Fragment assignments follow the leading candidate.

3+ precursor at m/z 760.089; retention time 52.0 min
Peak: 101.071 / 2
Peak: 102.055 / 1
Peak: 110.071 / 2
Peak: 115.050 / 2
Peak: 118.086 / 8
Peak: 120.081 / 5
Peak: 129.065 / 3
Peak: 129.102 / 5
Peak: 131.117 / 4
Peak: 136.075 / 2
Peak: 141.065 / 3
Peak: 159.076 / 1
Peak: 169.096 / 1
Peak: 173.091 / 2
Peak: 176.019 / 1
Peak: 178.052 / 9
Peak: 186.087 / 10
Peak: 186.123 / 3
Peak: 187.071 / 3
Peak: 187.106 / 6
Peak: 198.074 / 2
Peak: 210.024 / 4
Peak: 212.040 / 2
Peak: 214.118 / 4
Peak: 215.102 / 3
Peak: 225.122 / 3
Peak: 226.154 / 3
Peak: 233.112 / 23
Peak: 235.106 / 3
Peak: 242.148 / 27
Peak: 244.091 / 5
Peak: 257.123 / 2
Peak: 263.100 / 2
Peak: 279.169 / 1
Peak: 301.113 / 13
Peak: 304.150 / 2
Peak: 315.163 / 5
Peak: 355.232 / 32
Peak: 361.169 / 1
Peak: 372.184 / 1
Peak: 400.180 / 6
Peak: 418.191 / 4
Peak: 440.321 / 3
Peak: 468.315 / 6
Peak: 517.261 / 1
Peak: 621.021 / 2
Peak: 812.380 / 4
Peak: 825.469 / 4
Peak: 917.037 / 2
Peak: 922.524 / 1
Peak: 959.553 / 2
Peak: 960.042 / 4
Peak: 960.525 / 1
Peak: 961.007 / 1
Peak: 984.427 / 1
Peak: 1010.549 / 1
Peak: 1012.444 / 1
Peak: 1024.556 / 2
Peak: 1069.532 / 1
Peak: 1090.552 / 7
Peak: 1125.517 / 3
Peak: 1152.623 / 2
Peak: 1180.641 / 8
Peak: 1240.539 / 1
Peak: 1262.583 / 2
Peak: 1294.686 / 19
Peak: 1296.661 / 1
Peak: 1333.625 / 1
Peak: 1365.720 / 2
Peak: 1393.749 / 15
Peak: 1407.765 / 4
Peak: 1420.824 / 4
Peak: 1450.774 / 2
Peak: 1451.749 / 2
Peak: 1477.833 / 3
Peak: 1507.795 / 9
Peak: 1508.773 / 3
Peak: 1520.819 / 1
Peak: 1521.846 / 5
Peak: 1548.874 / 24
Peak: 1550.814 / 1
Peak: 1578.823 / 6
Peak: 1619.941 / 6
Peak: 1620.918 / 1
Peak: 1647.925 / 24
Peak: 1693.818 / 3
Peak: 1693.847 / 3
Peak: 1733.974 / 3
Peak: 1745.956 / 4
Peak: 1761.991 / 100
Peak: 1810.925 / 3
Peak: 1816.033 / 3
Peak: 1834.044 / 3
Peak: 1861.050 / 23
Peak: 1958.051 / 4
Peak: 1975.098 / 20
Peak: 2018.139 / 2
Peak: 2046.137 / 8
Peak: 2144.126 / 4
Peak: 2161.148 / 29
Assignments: 1761.991 is b_17, 355.232 is b_3, 2161.148 is b_22, 242.148 is b_2, 1548.874 is b_15, 1647.925 is b_16, 233.112 is y_2, 1861.050 is b_18, 1975.098 is b_20, 301.113 is int GGAD, 2046.137 is b_21, 118.086 is y_1, 1619.941 is a_16, 400.180 is y_5-H2O, 468.315 is b_4, 244.091 is int GAD, 1420.824 is b_13, 214.118 is int VN, 418.191 is y_5, 2144.126 is b_22-NH3, 960.042 is b_19++ M+1, 1958.051 is b_20-NH3, 1477.833 is b_14, 215.102 is y_2-H2O, 187.071 is int EG, 1810.925 is y_19, 226.154 is int PK, 141.065 is int GT-H2O, 129.065 is int GA, 1733.974 is a_17, 225.122 is b_2-NH3, 440.321 is a_4, 186.123 is int KG, 959.553 is b_19++, 101.071 is Imm-Q, 2018.139 is a_21, 304.150 is y_3, 115.050 is int GG, 517.261 is y_6, 922.524 is b_18-NH3++, 102.055 is Imm-E, 1010.549 is y_21-NH3++, 361.169 is y_4, 1620.918 is a_16 M+1, 159.076 is int GT
Possible peptides:
#1 LQLLPKGTGRNLEGAVNVGGADV, confident, 99%
Monoisotopic mass: 2277.2441 Da
Bonds covered: 13 of 22
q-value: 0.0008
From protein: Receptor-type tyrosine-protein phosphatase-like N (Ptprn, Q60673)
Taxon: Mus musculus
Precursor neutral mass: 2277.245 Da
Residues whose order the peaks leave open: L1-Q2, P5-E13
Apparently also in the isolation window: NAAGDPNRESLDFL (2+), giving 186.087 is b_2, 257.123 is b_3, 279.169 is y_2, 1012.444 is b_10, 1090.552 is y_9, 1125.517 is b_11, 1240.539 is b_12, 1262.583 is y_11, 1333.625 is y_12

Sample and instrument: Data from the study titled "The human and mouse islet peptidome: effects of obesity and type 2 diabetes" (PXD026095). The study covers Homo sapiens and Mus musculus. The spectra come from peptides that were not subjected to protease digestion. Tandem mass spectra were obtained on Q Exactive.